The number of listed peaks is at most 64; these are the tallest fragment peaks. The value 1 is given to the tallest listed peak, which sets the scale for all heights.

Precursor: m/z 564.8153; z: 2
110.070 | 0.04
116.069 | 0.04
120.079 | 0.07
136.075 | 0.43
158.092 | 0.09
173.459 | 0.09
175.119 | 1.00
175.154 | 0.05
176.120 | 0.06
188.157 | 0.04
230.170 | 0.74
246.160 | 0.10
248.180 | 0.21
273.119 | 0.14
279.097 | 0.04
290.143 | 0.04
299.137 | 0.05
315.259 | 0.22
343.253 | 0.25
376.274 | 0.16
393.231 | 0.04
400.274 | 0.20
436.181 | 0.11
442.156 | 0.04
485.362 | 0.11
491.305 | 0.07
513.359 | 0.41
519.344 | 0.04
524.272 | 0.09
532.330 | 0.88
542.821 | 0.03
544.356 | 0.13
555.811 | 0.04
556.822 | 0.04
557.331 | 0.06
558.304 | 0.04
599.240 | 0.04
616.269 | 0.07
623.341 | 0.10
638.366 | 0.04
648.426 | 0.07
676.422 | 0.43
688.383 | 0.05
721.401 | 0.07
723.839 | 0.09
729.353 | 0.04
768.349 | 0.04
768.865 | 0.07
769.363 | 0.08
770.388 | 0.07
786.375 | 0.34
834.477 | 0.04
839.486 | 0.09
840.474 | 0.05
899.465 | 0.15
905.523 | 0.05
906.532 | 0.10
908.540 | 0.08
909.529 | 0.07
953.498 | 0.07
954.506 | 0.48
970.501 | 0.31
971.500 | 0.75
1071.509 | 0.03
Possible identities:
#1 [TMT6plex]-IGIYYDR (confidence 90%)
#2 [TMT6plex]-IGLYYDR (confidence 10%)
Mods: a TMT 6/10/11-plex tag on the N-terminus; Molecular formula: C50[13C]4H82N11[15N]O14; Theoretical neutral mass: 1127.6178 Da; Backbone bonds with an ion: 6 of 6; Measured neutral mass: 1127.616 Da
Fragment ions, taking the likeliest candidate:
136.075	Imm-Y
158.092	y1-NH3
175.119	y1
176.120	y1 isotope
230.170	cleaved tag
273.119	y2-NH3
279.097	internal-YD
290.143	y2
315.259	a1
343.253	b1
400.274	b2
436.181	y3-NH3
442.156	internal-YYD
485.362	a3
513.359	b3
555.811	prec-H2O++
599.240	y4-NH3
616.269	y4
648.426	a4
676.422	b4
729.353	y5
786.375	y6
839.486	b5
954.506	b6

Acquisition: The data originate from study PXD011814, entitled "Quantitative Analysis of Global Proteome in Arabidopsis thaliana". Taxonomy: Arabidopsis thaliana. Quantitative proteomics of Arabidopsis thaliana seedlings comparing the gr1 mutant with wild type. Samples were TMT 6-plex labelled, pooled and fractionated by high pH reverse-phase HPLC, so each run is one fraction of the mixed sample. Sample conditions: material: seedling. The proteins underwent trypsin digestion. The instrument in this experiment was Q Exactive; ions were fragmented by HCD.